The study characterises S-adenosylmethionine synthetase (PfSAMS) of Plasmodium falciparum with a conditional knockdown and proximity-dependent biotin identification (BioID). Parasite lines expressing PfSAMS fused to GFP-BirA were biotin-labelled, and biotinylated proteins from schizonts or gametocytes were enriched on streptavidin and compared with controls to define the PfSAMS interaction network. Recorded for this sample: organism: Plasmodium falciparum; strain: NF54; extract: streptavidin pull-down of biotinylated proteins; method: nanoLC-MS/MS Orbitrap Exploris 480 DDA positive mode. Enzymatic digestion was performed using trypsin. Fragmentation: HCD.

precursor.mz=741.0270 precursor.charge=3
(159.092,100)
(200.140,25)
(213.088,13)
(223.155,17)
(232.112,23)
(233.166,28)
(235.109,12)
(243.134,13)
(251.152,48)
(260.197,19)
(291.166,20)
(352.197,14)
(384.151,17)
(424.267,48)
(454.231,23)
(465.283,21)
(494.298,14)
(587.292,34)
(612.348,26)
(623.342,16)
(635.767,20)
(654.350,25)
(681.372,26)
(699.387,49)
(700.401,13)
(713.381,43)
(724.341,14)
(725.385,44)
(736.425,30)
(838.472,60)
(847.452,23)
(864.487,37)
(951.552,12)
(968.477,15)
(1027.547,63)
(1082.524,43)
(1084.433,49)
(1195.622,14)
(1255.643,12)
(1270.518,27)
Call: C(cam)VDIHESENWILASLYSGK (90%)
Formula: C98H149N25O32S
Mass error: +3.2 ppm
Share of listed intensity explained: 35%
Backbone bonds with an ion: 7 of 18
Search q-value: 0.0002
Order not fixed by the main ion series: C1-N9, S14-L15, S17-K19
Peak assignments:
ion	m/z
imm(W)	159.092
y8	838.472
b9	1084.433
y7	725.385
b10	1270.518
y6	654.350
y4	454.231
a2	232.112
b10++	635.767
y3	291.166
y9	951.552
Looks chimeric with: HLTIFSPDGNLYQIEYAIK, charge 3, m/z 741.39; its peaks: b2 251.152, y2 260.197, b3 352.197, b4 465.283, y4 494.298, b5 612.348, y5 623.342, b6 699.387, y6 736.425, y7 864.487, y8 1027.547, b10 1082.524